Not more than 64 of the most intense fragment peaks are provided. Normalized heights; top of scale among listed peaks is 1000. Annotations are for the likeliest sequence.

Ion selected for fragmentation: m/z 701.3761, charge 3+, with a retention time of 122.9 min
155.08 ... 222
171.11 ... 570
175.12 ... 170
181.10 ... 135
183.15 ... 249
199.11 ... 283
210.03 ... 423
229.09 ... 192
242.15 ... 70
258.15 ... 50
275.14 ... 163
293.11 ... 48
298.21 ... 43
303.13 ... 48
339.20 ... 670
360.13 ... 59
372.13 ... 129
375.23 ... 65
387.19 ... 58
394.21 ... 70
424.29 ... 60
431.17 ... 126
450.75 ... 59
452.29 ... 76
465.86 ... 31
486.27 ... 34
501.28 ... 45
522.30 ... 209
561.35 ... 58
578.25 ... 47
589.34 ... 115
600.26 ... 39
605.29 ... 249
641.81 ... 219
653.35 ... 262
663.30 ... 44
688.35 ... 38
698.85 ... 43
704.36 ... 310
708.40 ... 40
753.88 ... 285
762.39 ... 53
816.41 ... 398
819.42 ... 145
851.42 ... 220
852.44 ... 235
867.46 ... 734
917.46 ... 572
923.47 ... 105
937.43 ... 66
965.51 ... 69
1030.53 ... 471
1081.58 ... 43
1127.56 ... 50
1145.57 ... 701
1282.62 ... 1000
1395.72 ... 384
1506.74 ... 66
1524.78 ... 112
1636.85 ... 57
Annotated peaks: 175.12 = y1; 375.23 = y3; 522.30 = y4; 653.35 = y5; 816.41 = y6; 917.46 = y7; 1030.53 = y8; 1145.57 = y9; 1282.62 = y10; 641.81 = y10 2+; 1395.72 = y11; 762.39 = y12 2+; 1636.85 = y13; 867.46 = y14 2+; 171.11 = b2; 1127.56 = y9-H2O; 1506.74 = y12-NH3; 753.88 = y12-NH3 2+; 155.08 = GP internal; 181.10 = PT-H2O internal; 199.11 = PT internal; 242.15 = IQ internal; 339.20 = PIQ internal; 452.29 = PIQI internal; 589.34 = PIQIH internal
Plausible peptides:
#1 LGPTPIQIHDLTYMFLSR (prob. 99%)
Modified residues: none | Molecular formula: C97H152N24O26S | Cleavages seen: 14 of 17 | Order not shown by the fragments: L1-G2, P3-T4, L16-S17

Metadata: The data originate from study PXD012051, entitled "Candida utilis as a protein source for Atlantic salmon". Origin (species): Salmo salar. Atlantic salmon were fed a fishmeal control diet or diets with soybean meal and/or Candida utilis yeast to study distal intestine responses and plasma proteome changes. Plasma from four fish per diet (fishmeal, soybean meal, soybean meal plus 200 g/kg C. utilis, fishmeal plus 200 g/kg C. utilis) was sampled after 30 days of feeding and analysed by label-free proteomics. Sample conditions: material: blood plasma. Digestion of the proteins employed trypsin. The instrument was Q Exactive.